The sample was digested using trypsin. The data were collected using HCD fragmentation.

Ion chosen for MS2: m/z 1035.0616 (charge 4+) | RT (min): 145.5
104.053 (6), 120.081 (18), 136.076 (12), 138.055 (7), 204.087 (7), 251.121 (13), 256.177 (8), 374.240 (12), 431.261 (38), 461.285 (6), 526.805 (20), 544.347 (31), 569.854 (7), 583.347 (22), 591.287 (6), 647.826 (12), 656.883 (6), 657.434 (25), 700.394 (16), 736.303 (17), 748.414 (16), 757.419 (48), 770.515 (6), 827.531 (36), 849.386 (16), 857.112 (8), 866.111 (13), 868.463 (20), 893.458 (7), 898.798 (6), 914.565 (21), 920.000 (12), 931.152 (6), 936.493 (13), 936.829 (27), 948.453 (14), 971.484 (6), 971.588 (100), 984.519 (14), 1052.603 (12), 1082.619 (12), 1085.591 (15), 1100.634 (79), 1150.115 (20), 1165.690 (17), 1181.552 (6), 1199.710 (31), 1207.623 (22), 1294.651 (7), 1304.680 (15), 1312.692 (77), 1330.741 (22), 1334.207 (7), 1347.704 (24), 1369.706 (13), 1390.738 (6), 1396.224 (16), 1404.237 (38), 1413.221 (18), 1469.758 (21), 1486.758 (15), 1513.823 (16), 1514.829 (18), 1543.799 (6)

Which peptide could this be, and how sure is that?
VRKPVNVQMLFSNPLDEPVRDC[Carbamidomethyl]VLMVEGSGLLLGNLK
Confidence in the match: 99%
Also possible: none

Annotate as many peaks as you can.
971.588 -> y10 | 1100.634 -> y11 | 1312.692 -> y24^2+ | 757.419 -> b13^2+ | 431.261 -> y4 | 1404.237 -> b24^2+ | 827.531 -> y8 | 544.347 -> y5 | 1199.710 -> y12 | 936.829 -> b24^3+ isotope | 657.434 -> y6 | 1347.704 -> b23^2+ | 1330.741 -> y13 | 583.347 -> b10^2+ | 1207.623 -> y22^2+ | 1469.758 -> b25^2+ | 914.565 -> y9 | 526.805 -> b9^2+ | 1150.115 -> y21^2+ | 1413.221 -> y26^2+ | 120.081 -> b2-NH3^2+ | 1514.829 -> b13 isotope | 1165.690 -> b10 | 1513.823 -> b13 | 748.414 -> b13-H2O^2+ | 700.394 -> b12^2+ | 1486.758 -> y27^2+ | 1085.591 -> y20^2+ | 984.519 -> b17^2+ | 936.493 -> b24^3+ | 1369.706 -> y25^2+ | 1052.603 -> b9 | 1082.619 -> y11-H2O | 374.240 -> y3 | 920.000 -> b16^2+ | 256.177 -> b2 | 461.285 -> b8^2+ | 104.053 -> imm M | 656.883 -> b11^2+ | 898.798 -> b23^3+ | 770.515 -> y7

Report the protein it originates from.
Protein-glutamine gamma-glutamyltransferase E (TGM3, Q08188), residues 607 to 643.

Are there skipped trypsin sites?
Yes; the enzyme missed 2, after R2 and R20.

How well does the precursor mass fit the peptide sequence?
The error is +5.4 ppm relative to the theoretical m/z of 1035.0560.